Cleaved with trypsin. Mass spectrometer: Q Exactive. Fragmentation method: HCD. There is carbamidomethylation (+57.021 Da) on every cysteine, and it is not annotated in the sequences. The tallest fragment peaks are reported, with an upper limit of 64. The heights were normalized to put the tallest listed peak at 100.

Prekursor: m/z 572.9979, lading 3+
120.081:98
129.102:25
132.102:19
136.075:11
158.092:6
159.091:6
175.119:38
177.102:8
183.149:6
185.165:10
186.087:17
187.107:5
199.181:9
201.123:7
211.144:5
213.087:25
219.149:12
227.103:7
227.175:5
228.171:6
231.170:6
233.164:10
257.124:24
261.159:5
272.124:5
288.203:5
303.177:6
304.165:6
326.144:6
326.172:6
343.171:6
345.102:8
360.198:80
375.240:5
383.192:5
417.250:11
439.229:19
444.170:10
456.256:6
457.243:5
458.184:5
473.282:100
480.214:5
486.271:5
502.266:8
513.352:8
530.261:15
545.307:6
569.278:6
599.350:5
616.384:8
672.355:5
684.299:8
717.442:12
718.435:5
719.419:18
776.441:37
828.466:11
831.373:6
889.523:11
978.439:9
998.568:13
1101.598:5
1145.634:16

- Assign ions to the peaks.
  175.119 → y1 +R
303.177 → y2 +Q
360.198 → y3 +G
473.282 → y4 +L
719.419 → y6 +FV
776.441 → y7 +G
889.523 → y8 +L
1101.598 → y10 +PD
228.171 → b2 +VK
375.240 → b3 +F
616.384 → b5 +IQ
828.466 → b7 +PD
998.568 → b9 +LG
1145.634 → b10 +F
158.092 → y1-NH3
343.171 → y3-NH3
456.256 → y4-NH3
211.144 → b2-NH3
599.350 → b5-NH3
186.087 → internal-GQ
213.087 → internal-PD
233.164 → internal-FI-CO
261.159 → internal-FI
304.165 → internal-GFV
326.172 → internal-PDL
383.192 → internal-PDLG
417.250 → internal-LGFV
486.271 → internal-FIQP
530.261 → internal-PDLGF
120.081 → imm. F

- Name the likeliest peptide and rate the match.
  - VKFIQPDLGFVLGQR 0.98

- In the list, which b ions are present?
  b2, b3, b5, b7, b9 and b10.

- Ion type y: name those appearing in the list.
  y1, y2, y3, y4, y6, y7, y8 and y10.

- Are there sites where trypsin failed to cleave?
  1 skipped, after K2.

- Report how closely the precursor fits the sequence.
  Calculation gives m/z 572.9980, hence an error of -0.2 ppm.